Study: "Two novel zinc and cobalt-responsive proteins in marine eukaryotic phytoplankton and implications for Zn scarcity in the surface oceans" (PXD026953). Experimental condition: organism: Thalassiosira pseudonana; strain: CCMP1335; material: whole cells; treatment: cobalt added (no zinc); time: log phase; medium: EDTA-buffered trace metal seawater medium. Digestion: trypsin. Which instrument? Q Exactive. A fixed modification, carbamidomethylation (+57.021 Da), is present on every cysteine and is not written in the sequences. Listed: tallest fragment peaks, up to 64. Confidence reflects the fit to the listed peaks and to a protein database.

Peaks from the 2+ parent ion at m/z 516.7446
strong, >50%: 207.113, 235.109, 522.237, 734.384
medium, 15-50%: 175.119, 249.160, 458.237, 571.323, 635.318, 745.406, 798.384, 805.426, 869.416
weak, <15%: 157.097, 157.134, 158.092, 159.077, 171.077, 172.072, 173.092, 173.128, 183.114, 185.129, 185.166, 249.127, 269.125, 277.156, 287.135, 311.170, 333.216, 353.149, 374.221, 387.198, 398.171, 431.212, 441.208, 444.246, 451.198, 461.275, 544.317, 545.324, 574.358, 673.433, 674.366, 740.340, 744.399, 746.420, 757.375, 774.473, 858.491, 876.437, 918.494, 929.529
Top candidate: YAYIAM[Oxidation]ER - 0.99
Modified residues: oxidation on M6
Monoisotopic mass: 1031.4746 Da
Error: +0.0 ppm
Share of listed intensity explained: 73%
Measured neutral mass: 1031.475 Da
Residues whose order the peaks leave open: M6-E7
Fragment assignments: 157.134 [int(IA-CO)], 158.092 [y1-NH3], 175.119 [y1], 185.129 [int(IA)], 207.113 [a2], 235.109 [b2], 249.160 [int(YI-CO)], 277.156 [int(YI)], 287.135 [y2-NH3], 387.198 [y3-CH4SO], 398.171 [b3], 451.198 [y3], 458.237 [y4-CH4SO], 522.237 [y4], 571.323 [y5-CH4SO], 635.318 [y5], 734.384 [y6-CH4SO], 798.384 [y6], 805.426 [y7-CH4SO], 869.416 [y7]